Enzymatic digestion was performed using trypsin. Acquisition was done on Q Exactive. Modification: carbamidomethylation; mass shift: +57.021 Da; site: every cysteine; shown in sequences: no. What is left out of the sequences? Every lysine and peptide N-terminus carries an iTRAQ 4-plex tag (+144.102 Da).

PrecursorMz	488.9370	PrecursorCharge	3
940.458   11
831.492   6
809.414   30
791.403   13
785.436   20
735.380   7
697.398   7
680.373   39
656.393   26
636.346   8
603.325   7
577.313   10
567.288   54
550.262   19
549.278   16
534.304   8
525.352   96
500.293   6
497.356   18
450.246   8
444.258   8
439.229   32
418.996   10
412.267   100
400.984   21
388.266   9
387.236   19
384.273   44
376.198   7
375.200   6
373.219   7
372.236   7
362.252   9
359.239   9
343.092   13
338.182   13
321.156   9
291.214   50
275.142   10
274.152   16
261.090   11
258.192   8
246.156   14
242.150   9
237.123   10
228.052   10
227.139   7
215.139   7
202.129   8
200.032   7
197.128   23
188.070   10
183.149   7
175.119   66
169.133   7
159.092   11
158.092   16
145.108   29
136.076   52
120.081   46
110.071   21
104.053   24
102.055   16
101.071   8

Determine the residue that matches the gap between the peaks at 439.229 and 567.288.
The separation is 128.059, consistent with glutamine (Q) at residue mass 128.059.

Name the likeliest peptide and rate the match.
1. GPILMELQTYR [0.99]

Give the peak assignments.
y1 175.119; y2 338.182; y3 439.229; y4 567.288; y5 680.373; y6 809.414; y7 940.458; b1 202.129; b3 412.267; b4 525.352; b5 656.393; b6 785.436; y1-NH3 158.092; y2-NH3 321.156; y4-H2O 549.278; y4-NH3 550.262; y4-H2O++ 275.142; y6-H2O 791.403; a3 384.273; a4 497.356; LQ internal 242.150; ME internal 261.090; PILMEL internal 697.398; imm. Q 101.071; imm. E 102.055; imm. M 104.053; imm. Y 136.076; intact tag 145.108

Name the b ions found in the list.
b1, b3, b4, b5 and b6.